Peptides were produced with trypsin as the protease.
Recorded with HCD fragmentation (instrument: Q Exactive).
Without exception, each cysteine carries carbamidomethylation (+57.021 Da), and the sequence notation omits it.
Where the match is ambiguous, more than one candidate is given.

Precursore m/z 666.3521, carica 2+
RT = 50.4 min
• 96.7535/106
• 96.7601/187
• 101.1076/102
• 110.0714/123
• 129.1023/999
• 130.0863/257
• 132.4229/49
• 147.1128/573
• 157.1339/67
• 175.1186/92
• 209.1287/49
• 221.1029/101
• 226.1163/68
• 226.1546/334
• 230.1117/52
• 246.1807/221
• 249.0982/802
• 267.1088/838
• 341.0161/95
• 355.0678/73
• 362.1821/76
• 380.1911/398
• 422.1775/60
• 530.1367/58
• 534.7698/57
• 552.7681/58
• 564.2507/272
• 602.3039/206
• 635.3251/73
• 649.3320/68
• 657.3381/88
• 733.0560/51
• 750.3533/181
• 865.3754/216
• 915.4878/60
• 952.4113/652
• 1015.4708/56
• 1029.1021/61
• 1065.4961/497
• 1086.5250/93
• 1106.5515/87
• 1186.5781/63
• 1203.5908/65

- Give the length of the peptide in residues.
  It contains 12 residues.

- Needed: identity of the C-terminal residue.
  Lysine [K].

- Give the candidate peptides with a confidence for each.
  - KPTQEICSAAVK, secure

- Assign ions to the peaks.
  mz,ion
129.10,y(1)-18
147.11,y(1)
226.15,b(2)
130.09,y(1)-17
246.18,y(2)
602.30,y(11)^2
101.11,a(1)
1086.53,b(10)
657.34,parent-18^2
1106.55,y(10)
635.33,y(6)
1203.59,y(11)
1186.58,y(11)-17
230.11,int. SAA
209.13,b(2)-17
Another precursor seems to contribute: EHISDSVAASCR (2+, m/z 666.30): y(1) 175.12, b(2) 267.11, b(3) 380.19, y(3) 422.18, y(5) 564.25, y(7) 750.35, y(9) 952.41, y(10) 1065.50